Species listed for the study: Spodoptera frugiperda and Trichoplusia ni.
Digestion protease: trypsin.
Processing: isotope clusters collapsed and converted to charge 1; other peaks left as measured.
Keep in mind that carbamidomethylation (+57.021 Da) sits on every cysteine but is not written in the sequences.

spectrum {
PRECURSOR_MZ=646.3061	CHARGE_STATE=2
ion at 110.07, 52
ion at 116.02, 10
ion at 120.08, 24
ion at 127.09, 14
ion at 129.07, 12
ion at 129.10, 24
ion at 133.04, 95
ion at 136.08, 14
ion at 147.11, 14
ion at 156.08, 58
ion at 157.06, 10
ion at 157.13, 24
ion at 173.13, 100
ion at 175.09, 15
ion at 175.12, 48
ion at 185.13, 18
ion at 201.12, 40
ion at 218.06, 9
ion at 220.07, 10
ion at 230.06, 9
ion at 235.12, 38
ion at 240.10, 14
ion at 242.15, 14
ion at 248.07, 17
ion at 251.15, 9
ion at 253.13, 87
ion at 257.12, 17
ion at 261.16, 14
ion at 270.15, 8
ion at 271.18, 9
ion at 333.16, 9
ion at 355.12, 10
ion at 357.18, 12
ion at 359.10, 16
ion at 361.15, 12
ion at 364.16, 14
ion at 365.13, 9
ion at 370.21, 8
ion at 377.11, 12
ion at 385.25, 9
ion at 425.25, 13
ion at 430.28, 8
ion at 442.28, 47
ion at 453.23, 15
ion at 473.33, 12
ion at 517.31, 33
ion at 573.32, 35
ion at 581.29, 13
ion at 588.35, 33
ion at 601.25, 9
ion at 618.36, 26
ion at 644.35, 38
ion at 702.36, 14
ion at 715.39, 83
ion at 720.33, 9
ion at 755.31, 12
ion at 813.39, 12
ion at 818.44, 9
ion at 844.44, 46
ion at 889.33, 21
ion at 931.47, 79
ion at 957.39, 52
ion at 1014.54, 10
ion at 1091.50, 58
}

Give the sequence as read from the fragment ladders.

Charge 2+ and m/z 646.3061 put the neutral mass of the precursor at 1290.598 Da.

y ladder (C-terminus first), start = water + proton (19.018):
y1 175.12: +156.10 = R
y3 385.25: +210.13 = a gap (could be L/I + P, in either order)
y4 442.28: +57.03 = G
y5 573.32: +131.04 = M
y6 644.35: +71.03 = A
y7 715.39: +71.04 = A
y8 844.44: +129.05 = E
y9 931.47: +87.03 = S
y10 1091.50: +160.03 = C(+57.02)
Delta (MH+ - last y): 200.10 = a gap (could be L/I + S, or T + V, in either order)

With a proton (1.007) as the starting point, the b ladder from the N-terminus reads:
b2 201.12: +200.11 = a gap (could be L/I + S, or T + V, in either order)
b3 361.15: +160.03 = C(+57.02)

What the steps support is [gap 200.11]CSEAAMG[gap 210.13]R; they leave the rest open.

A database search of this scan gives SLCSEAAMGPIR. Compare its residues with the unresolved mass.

200.11 = SL (calculated 200.116)
210.13 = PI (calculated 210.137)
Calculated mass 1290.606 Da; observed 1290.598 Da.

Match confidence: fairly confident
Peaks accounted for:
ion	m/z
a(2)	173.13
Imm-C(cam)	133.04
y(7)	715.39
y(9)	931.47
y(10)	1091.50
y(1)	175.12
y(4)	442.28
y(8)	844.44
b(2)	201.12
y(6)	644.35
y(5)	573.32
CSE-H2O internal	359.10
y(4)-NH3	425.25
b(3)	361.15
CSE internal	377.11
a(3)	333.16
y(2)-NH3	271.18
y(3)	385.25